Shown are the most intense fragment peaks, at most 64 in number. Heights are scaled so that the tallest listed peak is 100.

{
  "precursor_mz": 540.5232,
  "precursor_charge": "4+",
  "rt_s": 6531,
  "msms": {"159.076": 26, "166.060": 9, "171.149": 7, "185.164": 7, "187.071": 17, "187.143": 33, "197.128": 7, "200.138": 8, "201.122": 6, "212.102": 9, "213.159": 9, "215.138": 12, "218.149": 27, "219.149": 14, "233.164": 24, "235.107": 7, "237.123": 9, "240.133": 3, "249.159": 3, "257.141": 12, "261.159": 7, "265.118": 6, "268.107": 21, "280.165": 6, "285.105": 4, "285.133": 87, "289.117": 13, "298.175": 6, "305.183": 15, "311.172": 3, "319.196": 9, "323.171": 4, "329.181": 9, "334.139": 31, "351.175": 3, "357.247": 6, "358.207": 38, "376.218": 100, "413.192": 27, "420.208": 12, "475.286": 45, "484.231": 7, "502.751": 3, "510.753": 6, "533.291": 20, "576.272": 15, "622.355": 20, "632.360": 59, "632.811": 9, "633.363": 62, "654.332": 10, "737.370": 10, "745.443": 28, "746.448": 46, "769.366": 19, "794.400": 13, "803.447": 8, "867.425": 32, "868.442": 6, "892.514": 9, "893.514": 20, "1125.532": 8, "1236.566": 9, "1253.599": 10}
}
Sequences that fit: {"FHQAGINVHM[Oxidation]LTGDFVGTAK": 0.99}
Mods: oxidation on M10 | Theoretical neutral mass: 2158.0630 Da | Matched intensity: 48% | Bond coverage: 13 of 19 | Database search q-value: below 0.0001 | Residues the ladder does not order: F1-H2, G5-I6, N7-H9, G13-D14, A19-K20
Annotated peaks: internal TG at 159.076, internal LT-CO at 187.143, internal LT-H2O at 197.128, y2-H2O at 200.138, y2-NH3 at 201.122, internal LT at 215.138, y2 at 218.149, a2 at 257.141, b2 at 285.133, y3 at 319.196, internal VGTA at 329.181, internal NVH at 351.175, y4-H2O at 358.207, y4 at 376.218, b3 at 413.192, y5 at 475.286, b4 at 484.231, b9++ at 502.751, b10++ at 576.272, y6 at 622.355, b11++ at 632.811, b6 at 654.332, b14++ at 769.366, y8 at 794.400

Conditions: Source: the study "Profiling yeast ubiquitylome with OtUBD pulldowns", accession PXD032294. The biological source of the sample is Saccharomyces cerevisiae. Experimental condition: material: whole cell lysate, affinity pulldown eluate; medium: YPD; time: mid-exponential phase. The peptides result from digestion with trypsin. Run on Q Exactive.